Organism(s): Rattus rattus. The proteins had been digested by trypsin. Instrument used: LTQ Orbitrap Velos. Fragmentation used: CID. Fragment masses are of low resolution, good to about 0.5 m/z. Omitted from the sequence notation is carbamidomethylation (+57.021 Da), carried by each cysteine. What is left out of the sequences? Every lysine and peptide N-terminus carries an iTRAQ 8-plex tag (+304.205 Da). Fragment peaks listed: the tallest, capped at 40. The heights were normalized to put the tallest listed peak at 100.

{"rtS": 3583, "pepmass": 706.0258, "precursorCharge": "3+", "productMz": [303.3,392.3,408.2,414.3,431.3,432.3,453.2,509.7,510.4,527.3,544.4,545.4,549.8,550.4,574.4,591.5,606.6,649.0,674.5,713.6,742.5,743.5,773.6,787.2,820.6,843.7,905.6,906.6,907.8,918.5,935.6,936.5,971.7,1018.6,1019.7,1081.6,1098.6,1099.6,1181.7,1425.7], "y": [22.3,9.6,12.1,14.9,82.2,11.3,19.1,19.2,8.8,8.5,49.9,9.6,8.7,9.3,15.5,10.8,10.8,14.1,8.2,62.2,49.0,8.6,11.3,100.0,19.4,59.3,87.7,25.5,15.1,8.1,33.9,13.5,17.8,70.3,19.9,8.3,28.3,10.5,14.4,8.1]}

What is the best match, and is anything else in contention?
GPDPAYIYDEFLQQR - near certain

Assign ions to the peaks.
- 303.3: y(2)+
- 414.3: y(3)-NH3+
- 431.3: y(3)+
- 432.3: y(3)+ M+1
- 509.7: b(7)++
- 527.3: y(4)-NH3+
- 544.4: y(4)+
- 545.4: y(4)+ M+1
- 549.8: y(8)++
- 574.4: b(3)+
- 591.5: b(8)++
- 606.6: y(9)++
- 649.0: b(9)++
- 674.5: y(5)-NH3+
- 713.6: b(10)++
- 742.5: b(5)+
- 743.5: b(5)+ M+1
- 787.2: b(11)++
- 820.6: y(6)+
- 843.7: b(12)++
- 905.6: b(6)+
- 906.6: b(6)+ M+1
- 918.5: y(7)-NH3+
- 935.6: y(7)+
- 936.5: y(7)+ M+1
- 971.7: b(14)++
- 1018.6: b(7)+
- 1019.7: b(7)+ M+1
- 1081.6: y(8)-NH3+
- 1098.6: y(8)+
- 1099.6: y(8)+ M+1
- 1181.7: b(8)+
- 1425.7: b(10)+